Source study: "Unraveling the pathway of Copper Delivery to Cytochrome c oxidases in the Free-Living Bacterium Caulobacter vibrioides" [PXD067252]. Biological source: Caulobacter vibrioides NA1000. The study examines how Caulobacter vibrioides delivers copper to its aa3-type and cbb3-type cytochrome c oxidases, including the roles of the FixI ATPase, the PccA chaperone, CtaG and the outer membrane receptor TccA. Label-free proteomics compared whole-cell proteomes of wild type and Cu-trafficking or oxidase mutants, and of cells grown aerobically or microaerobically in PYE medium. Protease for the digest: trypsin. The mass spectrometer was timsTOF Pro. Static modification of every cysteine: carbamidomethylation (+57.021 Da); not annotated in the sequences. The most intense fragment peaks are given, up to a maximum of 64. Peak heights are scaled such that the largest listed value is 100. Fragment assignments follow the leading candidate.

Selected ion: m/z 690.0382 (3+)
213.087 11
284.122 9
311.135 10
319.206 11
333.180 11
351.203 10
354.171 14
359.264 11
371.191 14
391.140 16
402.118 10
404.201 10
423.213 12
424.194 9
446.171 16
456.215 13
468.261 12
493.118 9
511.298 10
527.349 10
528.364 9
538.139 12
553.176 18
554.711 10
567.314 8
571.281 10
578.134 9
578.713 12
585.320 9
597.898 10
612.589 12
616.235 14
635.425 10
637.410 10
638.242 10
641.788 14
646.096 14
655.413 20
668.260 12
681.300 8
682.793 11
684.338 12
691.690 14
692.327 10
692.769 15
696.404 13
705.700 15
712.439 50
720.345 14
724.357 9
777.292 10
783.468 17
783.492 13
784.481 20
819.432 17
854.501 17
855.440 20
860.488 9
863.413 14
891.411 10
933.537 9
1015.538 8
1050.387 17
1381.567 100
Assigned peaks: 359.264 y3; 527.349 y5; 655.413 y6; 712.439 y7; 783.468 y8; 854.501 y9; 371.191 b3; 585.320 b5; 855.440 b8; 354.171 b3-NH3; 567.314 b5-H2O
Proposed sequence: IEQLTAQAETEAAGQPAVIK (90%)
Modified residues: none | Molecular formula: C89H150N24O32 | Calculated mass: 2067.0848 Da | Cleavages seen: 9 of 19 | Organism: Caulobacter vibrioides | Neutral mass: 2067.093 Da | Order not shown by the fragments: I1-Q3, L4-T5, A6-A8, E9-E11, P16-A17, V18-K20